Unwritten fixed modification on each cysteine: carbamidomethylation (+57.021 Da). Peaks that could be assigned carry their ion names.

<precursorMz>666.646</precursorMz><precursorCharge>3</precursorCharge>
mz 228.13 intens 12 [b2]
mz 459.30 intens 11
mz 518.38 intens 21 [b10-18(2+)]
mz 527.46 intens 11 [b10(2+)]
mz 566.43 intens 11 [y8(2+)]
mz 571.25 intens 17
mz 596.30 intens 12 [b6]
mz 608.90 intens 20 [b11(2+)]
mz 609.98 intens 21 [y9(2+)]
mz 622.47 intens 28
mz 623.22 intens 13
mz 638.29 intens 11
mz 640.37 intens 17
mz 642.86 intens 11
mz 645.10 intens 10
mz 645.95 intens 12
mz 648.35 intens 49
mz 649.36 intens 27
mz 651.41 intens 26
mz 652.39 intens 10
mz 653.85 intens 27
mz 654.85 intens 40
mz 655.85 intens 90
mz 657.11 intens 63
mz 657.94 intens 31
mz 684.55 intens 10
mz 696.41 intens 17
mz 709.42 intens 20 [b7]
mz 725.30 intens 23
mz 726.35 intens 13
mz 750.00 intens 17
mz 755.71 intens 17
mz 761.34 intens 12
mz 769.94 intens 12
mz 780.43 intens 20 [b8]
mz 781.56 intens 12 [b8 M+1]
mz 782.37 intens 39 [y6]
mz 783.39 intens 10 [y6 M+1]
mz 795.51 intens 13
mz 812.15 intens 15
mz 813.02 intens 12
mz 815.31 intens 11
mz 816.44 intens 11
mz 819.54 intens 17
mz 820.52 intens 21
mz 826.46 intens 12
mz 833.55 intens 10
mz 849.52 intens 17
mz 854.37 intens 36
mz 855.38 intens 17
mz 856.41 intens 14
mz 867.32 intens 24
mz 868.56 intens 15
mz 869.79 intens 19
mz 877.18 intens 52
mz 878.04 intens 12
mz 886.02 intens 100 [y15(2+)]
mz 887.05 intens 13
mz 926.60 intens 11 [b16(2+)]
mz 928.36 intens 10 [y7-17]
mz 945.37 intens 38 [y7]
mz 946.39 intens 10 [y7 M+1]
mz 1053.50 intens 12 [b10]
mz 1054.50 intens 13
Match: VQPVDGIASWYDYENNK (probable, 90%)
PTMs: none
Cleavages seen: 8 of 16
Precursor neutral mass: 1996.916 Da

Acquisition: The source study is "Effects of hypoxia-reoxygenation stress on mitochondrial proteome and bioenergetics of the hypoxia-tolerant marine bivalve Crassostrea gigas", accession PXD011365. Source species: Magallana gigas. The sample: material: gill mitochondria; extract: phosphoprotein-enriched mitochondrial proteins. Enzyme: trypsin. Fragment masses are of low resolution, good to about 0.5 m/z.